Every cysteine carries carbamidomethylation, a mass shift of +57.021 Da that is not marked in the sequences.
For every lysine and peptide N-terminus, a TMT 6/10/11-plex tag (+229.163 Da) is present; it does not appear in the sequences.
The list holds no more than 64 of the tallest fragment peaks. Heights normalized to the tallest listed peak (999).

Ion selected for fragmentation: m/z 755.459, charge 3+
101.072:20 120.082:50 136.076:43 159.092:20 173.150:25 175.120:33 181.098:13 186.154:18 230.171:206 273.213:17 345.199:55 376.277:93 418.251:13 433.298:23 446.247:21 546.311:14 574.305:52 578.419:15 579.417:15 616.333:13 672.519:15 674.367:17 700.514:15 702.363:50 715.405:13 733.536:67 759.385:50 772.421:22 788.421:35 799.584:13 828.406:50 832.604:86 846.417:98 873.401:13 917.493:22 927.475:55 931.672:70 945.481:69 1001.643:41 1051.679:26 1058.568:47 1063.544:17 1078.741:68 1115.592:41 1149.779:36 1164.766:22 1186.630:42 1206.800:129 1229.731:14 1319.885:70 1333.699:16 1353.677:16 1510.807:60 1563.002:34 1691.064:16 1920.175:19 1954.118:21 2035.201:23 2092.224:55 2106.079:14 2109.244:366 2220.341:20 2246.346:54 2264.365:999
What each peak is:
| m/z | ion |
|---|---|
| 376.28 | y_1 |
| 733.54 | y_2 |
| 832.60 | y_3 |
| 931.67 | y_4 |
| 1078.74 | y_5 |
| 1149.78 | y_6 |
| 1206.80 | y_7 |
| 1319.89 | y_8 |
| 1563.00 | y_11 |
| 1691.06 | y_12 |
| 1920.18 | y_14 |
| 345.20 | b_1 |
| 446.25 | b_2 |
| 574.31 | b_3 |
| 702.36 | b_4 |
| 759.39 | b_5 |
| 846.42 | b_6 |
| 945.48 | b_7 |
| 1058.57 | b_8 |
| 1115.59 | b_9 |
| 1186.63 | b_10 |
| 1333.70 | b_11 |
| 828.41 | b_6-H2O |
| 927.48 | b_7-H2O |
| 418.25 | a_2 |
| 546.31 | a_3 |
| 674.37 | a_4 |
| 917.49 | a_7 |
| 2264.37 | parent |
| 101.07 | imm Q |
| 120.08 | imm F |
| 230.17 | whole tag |
Likeliest peptide: DTQQGSVIGAFVVKK (99%)
Elemental formula: C94[13C]12H177N22[15N]3O28; Calculated monoisotopic mass: 2263.3509 Da; Bond coverage: 14 of 14; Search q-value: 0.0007; Species: Cupriavidus necator; Neutral mass: 2263.355 Da

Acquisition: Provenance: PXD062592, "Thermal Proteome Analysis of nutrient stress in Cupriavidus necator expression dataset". This sample is of Cupriavidus necator H16 origin. Sample details: strain: H16; material: cells. Proteolytic enzyme: trypsin. Instrument: Q Exactive. These are deconvoluted peaks, so an ion of higher charge, the precursor included, can appear at its 1+ m/z.